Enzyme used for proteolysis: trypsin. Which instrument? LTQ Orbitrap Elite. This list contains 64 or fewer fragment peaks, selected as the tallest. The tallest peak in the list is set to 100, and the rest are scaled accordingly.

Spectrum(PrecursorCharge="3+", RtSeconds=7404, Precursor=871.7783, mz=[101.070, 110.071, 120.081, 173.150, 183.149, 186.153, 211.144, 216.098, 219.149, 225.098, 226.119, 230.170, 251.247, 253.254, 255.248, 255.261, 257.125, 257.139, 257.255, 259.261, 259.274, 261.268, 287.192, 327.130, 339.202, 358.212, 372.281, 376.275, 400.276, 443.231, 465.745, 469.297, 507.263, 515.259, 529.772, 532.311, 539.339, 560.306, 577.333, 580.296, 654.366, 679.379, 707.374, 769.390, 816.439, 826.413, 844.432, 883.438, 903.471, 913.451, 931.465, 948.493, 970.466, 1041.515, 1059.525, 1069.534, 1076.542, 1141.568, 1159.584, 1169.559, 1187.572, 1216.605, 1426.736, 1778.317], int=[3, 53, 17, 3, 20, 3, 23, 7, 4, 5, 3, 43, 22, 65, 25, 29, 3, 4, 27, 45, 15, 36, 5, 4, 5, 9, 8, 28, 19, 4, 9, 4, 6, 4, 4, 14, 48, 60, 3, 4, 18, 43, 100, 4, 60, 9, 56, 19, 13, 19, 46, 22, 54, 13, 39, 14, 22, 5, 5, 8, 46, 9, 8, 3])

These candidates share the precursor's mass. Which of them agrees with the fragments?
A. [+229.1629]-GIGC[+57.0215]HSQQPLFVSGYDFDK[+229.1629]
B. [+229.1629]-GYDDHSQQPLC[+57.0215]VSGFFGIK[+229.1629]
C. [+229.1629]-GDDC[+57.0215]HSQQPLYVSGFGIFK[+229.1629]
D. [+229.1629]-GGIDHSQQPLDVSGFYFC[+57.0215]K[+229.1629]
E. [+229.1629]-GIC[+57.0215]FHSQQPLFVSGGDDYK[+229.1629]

Pick E, [+229.1629]-GIC[+57.0215]FHSQQPLFVSGGDDYK[+229.1629]. Matches among the b and y ions: 5 for A, 2 for B, 2 for C, 2 for D and 18 for E.

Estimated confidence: confident
Peak labels: 376.275 y1+, 539.339 y2+, 654.366 y3+, 769.390 y4+, 826.413 y5+, 883.438 y6+, 970.466 y7+, 1069.534 y8+, 1216.605 y9+, 1426.736 y11+, 287.192 b1+, 400.276 b2+, 560.306 b3+, 707.374 b4+, 844.432 b5+, 931.465 b6+, 1059.525 b7+, 1187.572 b8+, 913.451 b6-H2O+, 1041.515 b7-H2O+, 372.281 a2+, 532.311 a3+, 679.379 a4+, 816.439 a5+, 903.471 a6+, 1159.584 a8+, 183.149 int PL-CO, 211.144 int PL, 216.098 int SQ, 225.098 int HS, 226.119 int QP, 257.125 int QQ, 339.202 int QPL, 358.212 int PLF, 101.070 imm(Q), 110.071 imm(H), 120.081 imm(F), 230.170 tag ion